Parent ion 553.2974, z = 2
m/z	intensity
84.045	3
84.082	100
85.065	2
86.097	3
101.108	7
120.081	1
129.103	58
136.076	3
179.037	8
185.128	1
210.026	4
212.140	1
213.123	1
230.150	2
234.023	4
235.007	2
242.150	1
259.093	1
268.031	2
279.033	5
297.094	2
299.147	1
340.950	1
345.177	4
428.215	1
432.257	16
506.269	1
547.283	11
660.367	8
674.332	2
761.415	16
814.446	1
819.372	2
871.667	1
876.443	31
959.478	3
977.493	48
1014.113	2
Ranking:
1. KTDTIDGRVT (99%)
Modifications: none; Theoretical neutral mass: 1104.5775 Da; Precursor mass error: +2.5 ppm; Share of listed intensity explained: 70%; Bond coverage: 6 of 9; Source protein: superoxide dismutase (GEV33_011676, A0A8J6L7V8); Observed mass: 1104.580 Da
Ions assigned: {"84.082": "imm. K-NH3", "977.493": "y9", "876.443": "y8", "432.257": "y4", "761.415": "y7", "547.283": "y5", "660.367": "y6", "101.108": "a1", "345.177": "b3", "86.097": "imm. L/I", "959.478": "y9-H2O", "674.332": "b6", "230.150": "b2", "213.123": "b2-NH3", "212.140": "b2-H2O", "428.215": "b4-H2O"}

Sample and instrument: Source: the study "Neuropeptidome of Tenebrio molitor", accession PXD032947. Sample: Tenebrio molitor. The peptides went into the measurement without being digested by a protease. Acquired on Q Exactive.